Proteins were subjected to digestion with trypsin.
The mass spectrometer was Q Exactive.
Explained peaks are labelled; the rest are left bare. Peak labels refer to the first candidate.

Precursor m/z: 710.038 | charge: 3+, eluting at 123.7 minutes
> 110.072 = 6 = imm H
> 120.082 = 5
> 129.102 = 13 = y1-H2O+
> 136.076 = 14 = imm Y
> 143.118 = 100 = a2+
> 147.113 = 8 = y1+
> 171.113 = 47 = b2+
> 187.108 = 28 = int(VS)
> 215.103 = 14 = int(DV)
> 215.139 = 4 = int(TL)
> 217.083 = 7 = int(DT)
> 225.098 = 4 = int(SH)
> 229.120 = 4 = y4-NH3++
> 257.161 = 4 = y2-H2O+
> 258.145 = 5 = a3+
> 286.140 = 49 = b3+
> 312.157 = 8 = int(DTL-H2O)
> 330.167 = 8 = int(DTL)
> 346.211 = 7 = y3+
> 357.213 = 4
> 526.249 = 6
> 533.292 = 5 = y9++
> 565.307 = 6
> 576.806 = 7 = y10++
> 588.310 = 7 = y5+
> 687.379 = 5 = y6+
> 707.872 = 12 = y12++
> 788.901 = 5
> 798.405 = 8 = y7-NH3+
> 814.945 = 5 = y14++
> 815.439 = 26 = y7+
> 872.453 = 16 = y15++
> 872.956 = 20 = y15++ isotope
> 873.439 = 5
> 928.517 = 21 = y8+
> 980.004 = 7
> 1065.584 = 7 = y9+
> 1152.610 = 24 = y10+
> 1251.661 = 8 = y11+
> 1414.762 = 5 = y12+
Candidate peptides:
1) GLDVDTLYVSHIQVNQAQK (confidence 99%)
Modifications: none | Formula: C93H150N26O31 | Theoretical neutral mass: 2127.0960 Da | Explained intensity: 93% | Backbone bonds with an ion: 14 of 18 | Measured neutral mass: 2127.092 Da | Residues whose order the peaks leave open: G1-L2, T6-L7, N15-Q16, A17-Q18